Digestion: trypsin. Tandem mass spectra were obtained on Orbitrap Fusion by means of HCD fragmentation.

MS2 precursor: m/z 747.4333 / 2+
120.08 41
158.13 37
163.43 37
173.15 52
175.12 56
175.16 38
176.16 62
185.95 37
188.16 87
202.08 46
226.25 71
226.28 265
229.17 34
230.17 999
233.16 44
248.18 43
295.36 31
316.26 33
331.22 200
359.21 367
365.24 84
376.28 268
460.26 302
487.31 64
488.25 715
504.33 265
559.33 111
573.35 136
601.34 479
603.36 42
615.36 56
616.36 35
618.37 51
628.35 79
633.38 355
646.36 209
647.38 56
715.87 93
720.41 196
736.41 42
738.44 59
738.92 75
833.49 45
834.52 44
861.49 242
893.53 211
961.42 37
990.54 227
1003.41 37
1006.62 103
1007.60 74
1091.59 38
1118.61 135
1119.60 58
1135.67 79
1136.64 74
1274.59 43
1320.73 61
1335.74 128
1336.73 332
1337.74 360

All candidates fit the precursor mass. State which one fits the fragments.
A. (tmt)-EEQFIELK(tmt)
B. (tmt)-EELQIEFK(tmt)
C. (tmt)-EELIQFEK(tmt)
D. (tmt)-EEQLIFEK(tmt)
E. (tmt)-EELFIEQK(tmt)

E.

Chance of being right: 99%
Labelled peaks: 120.08 is immonium F, 230.17 is whole tag, 331.22 is a1, 359.21 is b1, 376.28 is y1, 460.26 is a2, 487.31 is y2-NH3, 488.25 is b2, 504.33 is y2, 559.33 is y7-H2O++, 573.35 is a3, 601.34 is b3, 615.36 is y3-H2O, 616.36 is y3-NH3, 633.38 is y3, 738.44 is p-H2O++, 738.92 is p-NH3++, 861.49 is b5, 893.53 is y5, 990.54 is b6, 1006.62 is y6